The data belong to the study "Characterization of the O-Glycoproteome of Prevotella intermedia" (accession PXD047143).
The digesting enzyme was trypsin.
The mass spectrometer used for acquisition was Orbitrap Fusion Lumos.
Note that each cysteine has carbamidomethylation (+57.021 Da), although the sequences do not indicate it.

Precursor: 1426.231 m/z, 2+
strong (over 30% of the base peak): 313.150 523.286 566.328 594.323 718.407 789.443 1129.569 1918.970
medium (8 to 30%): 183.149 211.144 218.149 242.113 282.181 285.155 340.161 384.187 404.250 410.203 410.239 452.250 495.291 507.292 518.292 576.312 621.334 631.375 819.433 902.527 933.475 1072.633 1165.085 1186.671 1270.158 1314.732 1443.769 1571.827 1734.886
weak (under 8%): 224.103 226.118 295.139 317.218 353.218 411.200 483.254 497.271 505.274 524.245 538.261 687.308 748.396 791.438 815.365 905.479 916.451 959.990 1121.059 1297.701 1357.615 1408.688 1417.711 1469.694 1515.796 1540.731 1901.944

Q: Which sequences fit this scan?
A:
* PSGAPLAPGANPSYGAEQNGLLASLNSVAK, high

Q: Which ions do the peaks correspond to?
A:
218.149  y2
317.218  y3
404.250  y4
518.292  y5
631.375  y6
718.407  y7
789.443  y8
902.527  y9
1072.633  y11
1186.671  y12
1314.732  y13
1443.769  y14
1571.827  y16
1734.886  y17
1918.970  y19
959.990  y19²⁺
1129.569  y23²⁺
1165.085  y24²⁺
1270.158  y26²⁺
242.113  b3
313.150  b4
410.203  b5
523.286  b6
594.323  b7
748.396  b9
819.433  b10
933.475  b11
1408.688  b16
1297.701  y13-NH3
1901.944  y19-NH3
1121.059  y23-NH3²⁺
224.103  b3-H2O
295.139  b4-H2O
505.274  b6-H2O
576.312  b7-H2O
916.451  b11-NH3
285.155  a4
495.291  a6
566.328  a7
791.438  a10
905.479  a11
1417.711  precursor-NH3²⁺
183.149  int(PL-CO)
211.144  int(PL)
226.118  int(GAP)
282.181  int(APL)
340.161  int(PGAN)
353.218  int(APLA)
507.292  int(PLAPGA)
524.245  int(PGANPS)

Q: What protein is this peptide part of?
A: Formate acetyltransferase (pflB, A0A2G8I7X0), residues 616 to 645 (not unique: other genes encoding it, 2).

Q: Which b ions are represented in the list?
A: b3, b4, b5, b6, b7, b9, b10, b11 and b16.